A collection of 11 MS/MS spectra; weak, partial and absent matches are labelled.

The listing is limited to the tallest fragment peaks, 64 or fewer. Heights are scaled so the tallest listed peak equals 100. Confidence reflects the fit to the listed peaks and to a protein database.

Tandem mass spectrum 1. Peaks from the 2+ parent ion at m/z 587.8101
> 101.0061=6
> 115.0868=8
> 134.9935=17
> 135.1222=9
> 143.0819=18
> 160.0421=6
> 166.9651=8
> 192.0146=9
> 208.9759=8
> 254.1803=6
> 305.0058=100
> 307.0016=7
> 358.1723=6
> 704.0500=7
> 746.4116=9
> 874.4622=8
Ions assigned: a2 (115.09); y1-H2O (135.12); b2 (143.08); y2 (254.18); b5 (358.17); y7 (746.41); y9 (874.46)
Proposed peptide: AAASGAAGDK[Label:13C(6)]DTK[Label:13C(6)] - 85%; or anything else - 15%

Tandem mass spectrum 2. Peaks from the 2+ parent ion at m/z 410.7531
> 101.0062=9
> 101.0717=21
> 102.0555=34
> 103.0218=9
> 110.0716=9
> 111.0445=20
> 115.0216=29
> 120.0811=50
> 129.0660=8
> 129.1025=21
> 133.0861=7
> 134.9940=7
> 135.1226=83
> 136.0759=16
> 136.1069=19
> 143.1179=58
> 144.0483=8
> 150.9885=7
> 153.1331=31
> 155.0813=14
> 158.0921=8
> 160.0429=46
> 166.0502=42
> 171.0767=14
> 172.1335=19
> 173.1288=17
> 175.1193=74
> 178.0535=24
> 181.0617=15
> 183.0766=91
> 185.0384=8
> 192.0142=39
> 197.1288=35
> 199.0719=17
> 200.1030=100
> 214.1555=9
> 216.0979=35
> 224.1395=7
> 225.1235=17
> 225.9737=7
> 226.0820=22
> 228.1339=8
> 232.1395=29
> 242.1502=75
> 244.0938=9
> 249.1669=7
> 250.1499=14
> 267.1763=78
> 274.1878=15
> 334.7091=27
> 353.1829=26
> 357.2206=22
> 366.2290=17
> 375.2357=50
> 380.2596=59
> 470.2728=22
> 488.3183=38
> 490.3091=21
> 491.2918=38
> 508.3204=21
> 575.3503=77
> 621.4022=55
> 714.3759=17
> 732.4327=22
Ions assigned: immonium Q (101.07); y1-H2O (135.12); y1-NH3 (136.11); y1 (153.13); b2-NH3 (183.08); b2 (200.10); y2-H2O (249.17); y2-NH3 (250.15); y2 (267.18); y6^2+ (375.24); y3 (380.26); y4-H2O (490.31); y4-NH3 (491.29); y4 (508.32); y5 (621.40); y6-NH3 (732.43)
Proposed peptide: AQIQLNK[Label:13C(6)] - 99%

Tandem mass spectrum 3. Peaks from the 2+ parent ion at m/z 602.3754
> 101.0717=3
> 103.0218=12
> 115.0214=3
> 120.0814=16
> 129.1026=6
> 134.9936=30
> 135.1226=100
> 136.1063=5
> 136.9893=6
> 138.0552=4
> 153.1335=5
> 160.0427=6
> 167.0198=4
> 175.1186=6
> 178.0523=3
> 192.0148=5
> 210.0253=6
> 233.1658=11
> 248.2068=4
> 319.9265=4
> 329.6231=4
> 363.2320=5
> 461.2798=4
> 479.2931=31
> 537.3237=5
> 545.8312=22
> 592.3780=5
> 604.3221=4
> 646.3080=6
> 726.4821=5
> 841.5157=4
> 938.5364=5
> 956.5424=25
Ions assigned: immonium Q (101.07); y1-H2O (135.12); y1-NH3 (136.11); y1 (153.13); b2 (248.21); b3 (363.23); y4-H2O (461.28); y4 (479.29); y9-NH3^2+ (537.32); y9^2+ (545.83); y5 (592.38); y6 (726.48); y7 (841.52); y8-H2O (938.54); y8 (956.54)
Proposed peptide: IK[Label:13C(6)]DDK[Label:13C(6)]LPTQK[Label:13C(6)] - 99%

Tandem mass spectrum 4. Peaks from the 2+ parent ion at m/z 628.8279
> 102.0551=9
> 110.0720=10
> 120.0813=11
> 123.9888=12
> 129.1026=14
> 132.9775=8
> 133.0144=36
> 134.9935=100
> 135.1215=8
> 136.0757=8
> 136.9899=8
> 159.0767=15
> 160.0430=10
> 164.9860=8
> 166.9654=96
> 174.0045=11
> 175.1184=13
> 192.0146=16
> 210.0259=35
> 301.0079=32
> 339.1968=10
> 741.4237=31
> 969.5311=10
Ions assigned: immonium E (102.06); immonium F (120.08); y1-H2O (135.12); b2 (159.08); y3 (339.20); y7 (741.42); y9 (969.53)
Proposed peptide: TGEEVGFVVDAK[Label:13C(6)] - 80%; or anything else - 20%

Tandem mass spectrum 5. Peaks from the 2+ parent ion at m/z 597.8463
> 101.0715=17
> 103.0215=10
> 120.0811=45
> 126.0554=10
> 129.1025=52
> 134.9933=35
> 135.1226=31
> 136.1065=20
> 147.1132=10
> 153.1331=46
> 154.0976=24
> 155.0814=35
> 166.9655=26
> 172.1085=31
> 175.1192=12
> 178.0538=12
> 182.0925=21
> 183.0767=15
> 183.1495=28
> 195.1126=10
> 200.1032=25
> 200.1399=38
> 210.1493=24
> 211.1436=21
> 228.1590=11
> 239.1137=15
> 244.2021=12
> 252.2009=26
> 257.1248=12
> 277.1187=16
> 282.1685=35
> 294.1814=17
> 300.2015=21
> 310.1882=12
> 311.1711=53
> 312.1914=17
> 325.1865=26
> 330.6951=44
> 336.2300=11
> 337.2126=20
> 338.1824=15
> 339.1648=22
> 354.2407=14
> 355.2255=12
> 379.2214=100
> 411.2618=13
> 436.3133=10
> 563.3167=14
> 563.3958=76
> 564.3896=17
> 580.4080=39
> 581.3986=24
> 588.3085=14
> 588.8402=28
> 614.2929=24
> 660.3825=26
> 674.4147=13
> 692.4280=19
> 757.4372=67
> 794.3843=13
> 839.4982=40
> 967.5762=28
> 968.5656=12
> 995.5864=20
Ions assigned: a1 (101.07); immonium F (120.08); y1-H2O (135.12); y1-NH3 (136.11); y1 (153.13); a2 (172.11); b2-H2O (182.09); b2-NH3 (183.08); b2 (200.10); b3-H2O (239.11); y2 (252.20); b3 (257.12); internal-PTI-H2O (294.18); internal-PTI (312.19); b4-H2O (338.18); b4-NH3 (339.16); internal-PTIV (411.26); precursor-H2O^2+ (588.84); b6-H2O (614.29); y6-H2O (674.41); y6 (692.43); y7 (839.50); y9 (995.59)
Proposed peptide: QAGVFEPTIVK[Label:13C(6)] - 99%

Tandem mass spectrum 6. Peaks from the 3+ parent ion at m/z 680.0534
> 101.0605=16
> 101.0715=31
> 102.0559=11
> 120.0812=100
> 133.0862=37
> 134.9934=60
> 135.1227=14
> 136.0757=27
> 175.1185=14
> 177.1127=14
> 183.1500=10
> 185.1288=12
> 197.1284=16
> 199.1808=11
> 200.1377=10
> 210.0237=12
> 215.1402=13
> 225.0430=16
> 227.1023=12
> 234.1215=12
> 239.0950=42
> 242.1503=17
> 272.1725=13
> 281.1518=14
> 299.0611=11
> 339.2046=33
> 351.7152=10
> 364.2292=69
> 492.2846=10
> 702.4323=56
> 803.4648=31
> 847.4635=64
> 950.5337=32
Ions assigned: immonium Q (101.07); immonium E (102.06); immonium F (120.08); y1-H2O (135.12); internal-PE (227.10); internal-IQ (242.15); internal-PLQ (339.20); y6^2+ (351.72); y3 (364.23); y4 (492.28); y6 (702.43); y7 (803.46); b7 (847.46); y8 (950.53)
Proposed peptide: FPK[Label:13C(6)]PELEIQFTPLQPNK[Label:13C(6)] - 90%

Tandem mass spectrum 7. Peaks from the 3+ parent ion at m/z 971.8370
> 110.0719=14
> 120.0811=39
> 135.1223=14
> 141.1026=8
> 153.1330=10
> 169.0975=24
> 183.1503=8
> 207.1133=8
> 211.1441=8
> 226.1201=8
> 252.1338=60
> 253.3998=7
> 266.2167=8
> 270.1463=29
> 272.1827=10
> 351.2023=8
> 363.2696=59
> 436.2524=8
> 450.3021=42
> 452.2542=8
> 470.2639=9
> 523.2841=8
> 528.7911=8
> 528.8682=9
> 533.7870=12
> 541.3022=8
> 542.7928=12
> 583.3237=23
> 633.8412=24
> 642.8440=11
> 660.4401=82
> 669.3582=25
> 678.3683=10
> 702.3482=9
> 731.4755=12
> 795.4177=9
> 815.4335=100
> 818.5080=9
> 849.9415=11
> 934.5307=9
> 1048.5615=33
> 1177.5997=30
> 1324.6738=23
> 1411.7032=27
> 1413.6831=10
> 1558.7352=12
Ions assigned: immonium H (110.07); immonium F (120.08); y1-H2O (135.12); internal-PA-CO (141.10); y1 (153.13); internal-PA (169.10); internal-IP-CO (183.15); internal-IP (211.14); internal-PAT-H2O (252.13); y2 (266.22); internal-PAT (270.15); b2 (272.18); y3 (363.27); internal-K[Label:13C(6)]SDV (436.25); y4 (450.30); internal-PATVT (470.26); b10-H2O^2+ (533.79); internal-PATVTA (541.30); b10^2+ (542.79); b11-H2O^2+ (583.32); b12-H2O^2+ (633.84); b12^2+ (642.84); y6 (660.44); b13-H2O^2+ (669.36); b13^2+ (678.37); b6 (702.35); y7 (731.48); b15^2+ (795.42); b7 (815.43); y8 (818.51); y10 (1048.56); y11 (1177.60); y12 (1324.67); y13 (1411.70)
Proposed peptide: HK[Label:13C(6)]SDVEIPATVTAFSFEDDSAPLSPLK[Label:13C(6)] - 99%

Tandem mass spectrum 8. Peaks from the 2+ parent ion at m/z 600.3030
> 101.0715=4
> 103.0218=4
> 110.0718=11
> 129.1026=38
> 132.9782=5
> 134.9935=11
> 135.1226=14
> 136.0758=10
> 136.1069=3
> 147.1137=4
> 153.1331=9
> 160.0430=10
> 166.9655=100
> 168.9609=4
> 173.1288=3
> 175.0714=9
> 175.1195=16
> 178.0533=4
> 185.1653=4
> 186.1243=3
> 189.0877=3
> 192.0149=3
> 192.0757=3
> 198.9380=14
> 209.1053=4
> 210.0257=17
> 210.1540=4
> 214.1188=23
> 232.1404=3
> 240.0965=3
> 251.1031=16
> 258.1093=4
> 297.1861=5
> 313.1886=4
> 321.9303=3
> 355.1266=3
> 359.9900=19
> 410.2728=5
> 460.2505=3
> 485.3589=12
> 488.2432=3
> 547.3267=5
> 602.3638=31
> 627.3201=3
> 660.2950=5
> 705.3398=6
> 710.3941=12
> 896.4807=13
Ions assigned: immonium H (110.07); y1-H2O (135.12); immonium Y (136.08); y1-NH3 (136.11); y1 (153.13); a2 (175.07); y2 (210.15); y3 (297.19); y4 (410.27); y5 (547.33); y6 (710.39); y8 (896.48)
Proposed peptide: DSTSVYHISGK[Label:13C(6)] - 95%

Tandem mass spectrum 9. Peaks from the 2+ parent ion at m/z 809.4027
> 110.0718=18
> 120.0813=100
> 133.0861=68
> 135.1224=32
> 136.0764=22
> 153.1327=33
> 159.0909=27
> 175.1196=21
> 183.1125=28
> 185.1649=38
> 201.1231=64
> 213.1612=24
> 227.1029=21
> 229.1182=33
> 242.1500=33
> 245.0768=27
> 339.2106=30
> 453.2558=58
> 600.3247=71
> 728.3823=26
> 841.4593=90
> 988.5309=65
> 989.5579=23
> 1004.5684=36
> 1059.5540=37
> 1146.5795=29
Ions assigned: immonium F (120.08); y1-H2O (135.12); y1 (153.13); immonium W (159.09); a2 (201.12); b2 (229.12); internal-LQ (242.15); internal-DE (245.08); y2 (339.21); y3 (453.26); y4 (600.32); y5 (728.38); y6 (841.46); y7 (988.53); y8 (1059.55)
Proposed peptide: LDENSAFLQFNWK[Label:13C(6)] - 99%

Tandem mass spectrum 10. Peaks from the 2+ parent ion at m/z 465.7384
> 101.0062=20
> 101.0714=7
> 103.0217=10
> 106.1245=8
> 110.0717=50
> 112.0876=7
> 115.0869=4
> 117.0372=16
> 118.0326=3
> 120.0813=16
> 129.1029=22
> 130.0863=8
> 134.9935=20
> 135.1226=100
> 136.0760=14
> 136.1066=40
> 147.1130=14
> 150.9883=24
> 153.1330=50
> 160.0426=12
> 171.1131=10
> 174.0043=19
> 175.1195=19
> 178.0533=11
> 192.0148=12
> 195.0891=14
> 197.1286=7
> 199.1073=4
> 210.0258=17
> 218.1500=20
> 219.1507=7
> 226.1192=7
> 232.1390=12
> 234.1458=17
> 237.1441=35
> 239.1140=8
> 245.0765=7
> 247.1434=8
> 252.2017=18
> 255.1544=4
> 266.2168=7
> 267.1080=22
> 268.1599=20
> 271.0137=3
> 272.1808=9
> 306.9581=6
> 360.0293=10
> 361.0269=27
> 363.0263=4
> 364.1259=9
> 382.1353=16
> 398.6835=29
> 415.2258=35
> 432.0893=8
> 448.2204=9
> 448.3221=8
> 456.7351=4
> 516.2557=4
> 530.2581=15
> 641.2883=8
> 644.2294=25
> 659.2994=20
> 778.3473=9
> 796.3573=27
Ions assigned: immonium H (110.07); immonium F (120.08); y1-H2O (135.12); y1-NH3 (136.11); y1 (153.13); b2-NH3 (255.15); y2 (268.16); b2 (272.18); internal-HED-H2O (364.13); internal-HED (382.14); y6^2+ (398.68); y3 (415.23); precursor-H2O^2+ (456.74); b4 (516.26); y4 (530.26); y5-H2O (641.29); y5 (659.30); b6 (778.35); y6 (796.36)
Proposed peptide: K[Label:13C(6)]HEDFDK[Label:13C(6)] - 99%

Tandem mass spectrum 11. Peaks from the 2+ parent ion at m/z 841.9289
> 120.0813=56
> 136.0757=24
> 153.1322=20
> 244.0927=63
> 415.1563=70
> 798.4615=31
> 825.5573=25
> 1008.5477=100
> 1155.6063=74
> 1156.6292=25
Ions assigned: immonium F (120.08); y1 (153.13); b2 (244.09); b4 (415.16); y9 (1008.55); y10 (1155.61)
Proposed peptide: NEGNIFPNPEATFVK[Label:13C(6)] - 90%

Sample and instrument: Sample species: Mus musculus. Sample conditions: material: embryonic stem cells; silac mix: Tet1 FLAG IP (light) vs empty vector IP (heavy). Proteins were digested with trypsin. Spectra were acquired by HCD fragmentation; the instrument was LTQ Orbitrap Velos.